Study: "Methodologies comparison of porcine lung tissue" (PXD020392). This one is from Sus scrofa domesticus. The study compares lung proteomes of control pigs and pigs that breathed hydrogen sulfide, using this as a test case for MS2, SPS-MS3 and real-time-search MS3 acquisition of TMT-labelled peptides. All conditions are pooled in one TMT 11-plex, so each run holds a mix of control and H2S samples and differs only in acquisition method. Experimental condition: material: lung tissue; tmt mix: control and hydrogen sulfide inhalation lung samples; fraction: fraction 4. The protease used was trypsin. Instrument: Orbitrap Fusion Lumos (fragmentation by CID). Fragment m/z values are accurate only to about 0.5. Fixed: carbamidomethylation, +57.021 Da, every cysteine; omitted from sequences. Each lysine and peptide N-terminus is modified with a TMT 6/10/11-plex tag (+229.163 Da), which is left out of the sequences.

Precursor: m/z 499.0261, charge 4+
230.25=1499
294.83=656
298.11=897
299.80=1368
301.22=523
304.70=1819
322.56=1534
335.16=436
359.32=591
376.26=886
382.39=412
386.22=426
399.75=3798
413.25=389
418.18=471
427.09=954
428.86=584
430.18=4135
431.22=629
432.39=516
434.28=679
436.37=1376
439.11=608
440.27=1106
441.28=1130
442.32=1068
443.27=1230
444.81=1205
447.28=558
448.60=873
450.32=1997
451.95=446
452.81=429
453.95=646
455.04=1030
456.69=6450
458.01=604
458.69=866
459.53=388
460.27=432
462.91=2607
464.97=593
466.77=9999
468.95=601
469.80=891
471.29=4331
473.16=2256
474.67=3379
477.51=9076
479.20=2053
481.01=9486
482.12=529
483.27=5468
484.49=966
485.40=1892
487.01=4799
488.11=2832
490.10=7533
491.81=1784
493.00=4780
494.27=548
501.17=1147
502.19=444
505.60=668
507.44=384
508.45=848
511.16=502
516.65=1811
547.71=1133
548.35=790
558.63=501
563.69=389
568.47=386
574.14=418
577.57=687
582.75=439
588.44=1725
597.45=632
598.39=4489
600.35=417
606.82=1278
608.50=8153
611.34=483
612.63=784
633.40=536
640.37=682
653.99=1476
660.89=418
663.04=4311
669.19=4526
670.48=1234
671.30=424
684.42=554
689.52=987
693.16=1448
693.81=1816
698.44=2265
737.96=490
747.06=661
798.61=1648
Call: EAAPAETEKPAHQR (prob. 99%)
Intensity explained: 24%
Protein: Probable RNA-binding protein 19 (RBM19, A0A0B8RVJ5)
Species: Sus scrofa
Neutral mass: 1992.075 Da
Order not fixed by the main ion series: E8-K9, P10-A11, H12-R14
What each peak is:
b1: 359.32
b2: 430.18
b2 iso1: 431.22
y3: 440.27
b7++: 450.32
b3-H2O or y6++: 483.27
b3: 501.17
b3 iso1: 502.19
y7++: 547.71
b4 or y8++: 598.39
y5: 608.50
y9++: 663.04
b5: 669.19
y10++: 698.44
b6: 798.61